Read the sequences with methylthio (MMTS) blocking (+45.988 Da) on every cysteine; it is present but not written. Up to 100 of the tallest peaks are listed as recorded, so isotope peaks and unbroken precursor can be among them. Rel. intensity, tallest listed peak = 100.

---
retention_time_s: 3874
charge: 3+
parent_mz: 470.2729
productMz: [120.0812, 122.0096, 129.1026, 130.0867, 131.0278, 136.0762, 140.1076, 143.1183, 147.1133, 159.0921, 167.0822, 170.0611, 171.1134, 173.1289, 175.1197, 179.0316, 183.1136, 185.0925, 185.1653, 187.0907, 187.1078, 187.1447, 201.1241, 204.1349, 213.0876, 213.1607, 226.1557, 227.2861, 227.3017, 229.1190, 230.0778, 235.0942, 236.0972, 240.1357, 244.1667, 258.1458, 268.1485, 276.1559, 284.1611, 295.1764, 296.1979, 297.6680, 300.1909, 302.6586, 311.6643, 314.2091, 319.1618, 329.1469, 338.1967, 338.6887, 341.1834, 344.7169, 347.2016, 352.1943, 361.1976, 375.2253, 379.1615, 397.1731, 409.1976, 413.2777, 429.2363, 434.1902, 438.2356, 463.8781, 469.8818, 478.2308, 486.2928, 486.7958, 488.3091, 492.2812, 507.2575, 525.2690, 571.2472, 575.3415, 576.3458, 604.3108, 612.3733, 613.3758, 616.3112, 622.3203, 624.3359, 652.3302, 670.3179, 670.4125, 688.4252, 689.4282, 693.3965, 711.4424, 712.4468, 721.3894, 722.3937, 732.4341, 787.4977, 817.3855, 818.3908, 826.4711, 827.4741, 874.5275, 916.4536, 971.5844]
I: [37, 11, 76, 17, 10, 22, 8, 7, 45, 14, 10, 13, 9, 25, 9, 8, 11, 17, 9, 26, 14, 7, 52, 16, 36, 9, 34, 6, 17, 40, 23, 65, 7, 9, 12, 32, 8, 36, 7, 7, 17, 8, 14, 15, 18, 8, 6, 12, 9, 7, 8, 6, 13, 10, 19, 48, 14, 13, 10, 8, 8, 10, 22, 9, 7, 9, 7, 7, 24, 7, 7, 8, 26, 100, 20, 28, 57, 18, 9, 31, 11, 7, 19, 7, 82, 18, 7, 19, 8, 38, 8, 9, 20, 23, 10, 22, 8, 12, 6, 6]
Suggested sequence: PKPDPSVLSIVEK
Assignment confidence: 99%
Other candidates: -
Modifications: none; Chemical formula: C64H109N15O20; Precursor mass error: -0.3 ppm; Explained intensity: 48%; Cleavages seen: 10 of 12; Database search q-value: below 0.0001; Precursor neutral mass: 1407.797 Da; Order not fixed by the main ion series: P1-K2, P3-D4
Fragment matches: y1-H2O (129.1026) | y1-NH3 (130.0867) | y1 (147.1133) | b2 (226.1557) | y2-H2O (258.1458) | b5^2+ (268.1485) | y2 (276.1559) | internal PSV (284.1611) | internal LSI-H2O (296.1979) | internal SVL (300.1909) | b6-H2O^2+ (302.6586) | b6^2+ (311.6643) | internal LSI (314.2091) | internal KPD (341.1834) | y6^2+ (344.7169) | b7-H2O^2+ (352.1943) | b7^2+ (361.1976) | y3 (375.2253) | internal PDPS (397.1731) | internal VLSI (413.2777) | internal SIVE (429.2363) | b4 (438.2356) | y9^2+ (486.2928) | y9^2+ 13C (486.7958) | y4 (488.3091) | y5 (575.3415) | y5 13C (576.3458) | b6-H2O (604.3108) | b6 (622.3203) | y6-H2O (670.4125) | y6 (688.4252) | y6 13C (689.4282) | a7 (693.3965) | b7 (721.3894) | b7 13C (722.3937) | y7 (787.4977) | y8 (874.5275) | y9 (971.5844)

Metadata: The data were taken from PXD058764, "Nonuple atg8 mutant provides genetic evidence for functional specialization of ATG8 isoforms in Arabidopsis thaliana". Taxonomy: Arabidopsis thaliana. Experimental condition: strain: Col-0; material: seedlings, 7-day-old; extract: streptavidin pull-down of biotinylated proteins, on-bead trypsin digest. The digesting enzyme was trypsin. Fragment spectra were generated by HCD and measured on Orbitrap Exploris 480.